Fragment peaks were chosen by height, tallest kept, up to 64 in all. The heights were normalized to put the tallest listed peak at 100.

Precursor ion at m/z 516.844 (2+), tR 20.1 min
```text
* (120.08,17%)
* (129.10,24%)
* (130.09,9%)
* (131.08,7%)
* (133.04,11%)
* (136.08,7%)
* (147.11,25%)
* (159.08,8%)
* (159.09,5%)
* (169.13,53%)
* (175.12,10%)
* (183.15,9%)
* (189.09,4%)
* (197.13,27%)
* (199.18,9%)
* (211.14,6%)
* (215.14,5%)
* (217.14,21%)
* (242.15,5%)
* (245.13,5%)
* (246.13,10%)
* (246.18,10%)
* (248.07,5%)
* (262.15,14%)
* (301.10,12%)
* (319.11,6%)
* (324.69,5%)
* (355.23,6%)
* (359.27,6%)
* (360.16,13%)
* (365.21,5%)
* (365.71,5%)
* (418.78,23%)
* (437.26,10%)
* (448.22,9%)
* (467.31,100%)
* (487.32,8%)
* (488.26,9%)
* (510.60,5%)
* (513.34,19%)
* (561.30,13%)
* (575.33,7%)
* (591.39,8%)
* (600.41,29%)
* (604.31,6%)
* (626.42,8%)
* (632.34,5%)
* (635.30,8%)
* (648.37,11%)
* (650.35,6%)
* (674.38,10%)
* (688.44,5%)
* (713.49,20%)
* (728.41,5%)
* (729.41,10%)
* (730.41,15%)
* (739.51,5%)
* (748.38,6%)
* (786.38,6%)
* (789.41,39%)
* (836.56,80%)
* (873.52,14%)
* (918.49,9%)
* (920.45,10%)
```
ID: VPPILPAVVK, 0.99
Bond coverage: 8 of 9 | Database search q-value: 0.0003 | Source protein: Tudor domain-containing protein 5 (Tdrd5, Q5VCS6) | Observed mass: 1031.673 Da
Matched peaks:
```text
* (120.08,17%) = ?
* (129.10,24%) = y1-H2O
* (130.09,9%) = y1-NH3
* (131.08,7%) = ?
* (133.04,11%) = ?
* (136.08,7%) = ?
* (147.11,25%) = y1
* (159.08,8%) = ?
* (159.09,5%) = ?
* (169.13,53%) = a2
* (175.12,10%) = ?
* (183.15,9%) = int PI-CO
* (189.09,4%) = ?
* (197.13,27%) = b2
* (199.18,9%) = ?
* (211.14,6%) = int PI
* (215.14,5%) = ?
* (217.14,21%) = ?
* (242.15,5%) = ?
* (245.13,5%) = ?
* (246.13,10%) = ?
* (246.18,10%) = y2
* (248.07,5%) = ?
* (262.15,14%) = ?
* (301.10,12%) = ?
* (319.11,6%) = ?
* (324.69,5%) = ?
* (355.23,6%) = ?
* (359.27,6%) = ?
* (360.16,13%) = ?
* (365.21,5%) = ?
* (365.71,5%) = ?
* (418.78,23%) = y8 2+
* (437.26,10%) = ?
* (448.22,9%) = ?
* (467.31,100%) = y9 2+
* (487.32,8%) = ?
* (488.26,9%) = ?
* (510.60,5%) = ?
* (513.34,19%) = y5
* (561.30,13%) = ?
* (575.33,7%) = ?
* (591.39,8%) = int PILPAV
* (600.41,29%) = ?
* (604.31,6%) = ?
* (626.42,8%) = y6
* (632.34,5%) = ?
* (635.30,8%) = ?
* (648.37,11%) = ?
* (650.35,6%) = ?
* (674.38,10%) = ?
* (688.44,5%) = b7
* (713.49,20%) = ?
* (728.41,5%) = ?
* (729.41,10%) = ?
* (730.41,15%) = ?
* (739.51,5%) = y7
* (748.38,6%) = ?
* (786.38,6%) = ?
* (789.41,39%) = ?
* (836.56,80%) = y8
* (873.52,14%) = ?
* (918.49,9%) = ?
* (920.45,10%) = ?
```

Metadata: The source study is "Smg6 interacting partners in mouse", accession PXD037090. Species sampled: Mus musculus. Sample conditions: material: chromatoid body from testis; genotype: control (Smg6 floxed, Ngn3-Cre negative); extract: DDX4 immunoprecipitation (chromatoid body isolation). Enzymatic digestion was performed using trypsin. The measurements used LTQ Orbitrap Elite as the mass spectrometer and HCD for fragmentation.